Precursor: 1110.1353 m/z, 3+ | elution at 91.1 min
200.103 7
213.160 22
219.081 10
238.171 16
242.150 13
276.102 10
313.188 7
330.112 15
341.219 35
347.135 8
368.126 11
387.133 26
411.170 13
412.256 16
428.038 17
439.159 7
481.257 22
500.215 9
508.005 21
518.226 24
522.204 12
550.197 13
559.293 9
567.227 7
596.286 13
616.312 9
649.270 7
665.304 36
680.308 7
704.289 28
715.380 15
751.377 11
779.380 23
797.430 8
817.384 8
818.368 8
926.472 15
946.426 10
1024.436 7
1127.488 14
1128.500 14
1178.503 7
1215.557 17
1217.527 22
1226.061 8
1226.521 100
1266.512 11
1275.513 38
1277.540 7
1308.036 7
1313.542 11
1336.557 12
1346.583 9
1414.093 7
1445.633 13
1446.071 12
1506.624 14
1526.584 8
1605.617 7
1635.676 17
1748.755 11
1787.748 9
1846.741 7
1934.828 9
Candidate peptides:
* VLQAM[Oxidation]GYPTGFDADIEC[Carbamidomethyl]MSSDEK[Label:2H(4)]S[Phospho]DNESK[Label:2H(4)] (highly likely, 95%)
Calculated mass: 3327.3746 Da | Cleavages seen: 13 of 28 | Stretches of unproven order: V1-L2, P8-D14, I15-M18, S20-D21, E22-S24, N26-E27, S28-K29
Fragment assignments: 238.17 y2 | 481.26 y4 | 596.29 y5 | 1024.44 y8 | 1226.52 y10 | 1313.54 y11 | 1846.74 y15 | 1275.51 y22^2+ | 213.16 b2 | 341.22 b3 | 412.26 b4 | 559.29 b5 | 616.31 b6 | 779.38 b7 | 665.30 y6-98 | 797.43 y7-98 | 926.47 y8-98 | 1215.56 y11-98 | 1506.62 y13-98 | 1635.68 y14-98 | 1748.76 y15-98 | 1934.83 y17-98 | 1127.49 y20-98^2+ | 1266.51 y22-18^2+ | 1336.56 y24-98^2+ | 715.38 b7-64 | 200.10 internal QA | 219.08 internal AM[Oxidation] | 242.15 internal LQ | 276.10 internal AM[Oxidation]G | 313.19 internal LQA | 368.13 internal M[Oxidation]GY | 518.23 internal PTGFD

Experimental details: The sample is from Homo sapiens. Conditions of this sample: strain: Jurkat (CD22BBz CAR clone) co-incubated with NALM6; material: cells; time: 15 min co-incubation; extract: phosphopeptides (TiO2 and Fe-NTA enrichment); fraction: high pH fraction 6. Proteins were proteolysed with trypsin. How were the spectra acquired? On Q Exactive HF-X, using HCD.